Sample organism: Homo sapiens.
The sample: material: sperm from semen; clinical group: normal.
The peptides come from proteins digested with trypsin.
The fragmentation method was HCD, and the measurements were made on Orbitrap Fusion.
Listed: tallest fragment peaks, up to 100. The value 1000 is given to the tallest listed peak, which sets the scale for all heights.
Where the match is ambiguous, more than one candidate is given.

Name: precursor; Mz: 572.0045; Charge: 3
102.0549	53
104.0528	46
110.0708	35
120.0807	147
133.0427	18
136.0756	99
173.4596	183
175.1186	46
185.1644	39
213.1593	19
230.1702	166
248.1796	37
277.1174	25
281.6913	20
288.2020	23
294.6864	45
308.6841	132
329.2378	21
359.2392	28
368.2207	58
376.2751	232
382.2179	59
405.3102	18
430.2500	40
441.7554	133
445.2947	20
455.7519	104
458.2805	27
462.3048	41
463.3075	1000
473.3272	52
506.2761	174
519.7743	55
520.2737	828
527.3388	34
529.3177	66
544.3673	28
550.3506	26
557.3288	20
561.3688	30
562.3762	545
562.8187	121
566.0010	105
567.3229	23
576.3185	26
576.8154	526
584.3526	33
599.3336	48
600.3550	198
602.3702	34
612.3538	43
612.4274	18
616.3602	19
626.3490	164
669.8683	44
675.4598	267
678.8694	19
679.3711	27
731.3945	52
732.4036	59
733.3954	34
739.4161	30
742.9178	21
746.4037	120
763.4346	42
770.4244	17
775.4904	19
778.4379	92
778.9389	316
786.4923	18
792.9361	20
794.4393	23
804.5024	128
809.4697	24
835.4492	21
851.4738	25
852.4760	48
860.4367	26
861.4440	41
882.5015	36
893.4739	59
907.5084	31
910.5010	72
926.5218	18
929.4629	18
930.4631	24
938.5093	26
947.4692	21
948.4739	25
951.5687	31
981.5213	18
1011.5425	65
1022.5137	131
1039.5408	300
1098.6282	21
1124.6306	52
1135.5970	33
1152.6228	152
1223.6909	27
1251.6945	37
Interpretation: [TMT6plex]-RTEFFELVSK[TMT6plex]
Assignment confidence: 0.99
Modifications: a TMT 6/10/11-plex tag on the N-terminus and a TMT 6/10/11-plex tag on K10 | Formula: C74[13C]8H130N16[15N]2O21 | Error: +2.9 ppm | Matched intensity: 67% | Cleavages seen: 7 of 9 | Protein: Dual 3',5'-cyclic-AMP and -GMP phosphodiesterase 11A (PDE11A, Q9HCR9) | Protein positions: 784-793
Assigned peaks:
102.0549,imm(E)
120.0807,imm(F)
185.1644,LV-CO internal
213.1593,LV internal
230.1702,cleaved tag
277.1174,EF internal
281.6913,y3++
308.6841,b3++
376.2751,y1
382.2179,b4++
445.2947,y2-H2O
455.7519,b5++
463.3075,y2
520.2737,b6++
544.3673,y3-H2O
562.3762,y3
566.0010,parent-H2O+++
576.8154,b7++
599.3336,b3-NH3
616.3602,b3
626.3490,b8++
669.8683,b9++
675.4598,y4
746.4037,b4-NH3
763.4346,b4
786.4923,y5-H2O
804.5024,y5
882.5015,a5
893.4739,b5-NH3
910.5010,b5
951.5687,y6
1011.5425,a6
1022.5137,b6-NH3
1039.5408,b6
1098.6282,y7
1124.6306,a7
1135.5970,b7-NH3
1152.6228,b7
1223.6909,a8
1251.6945,b8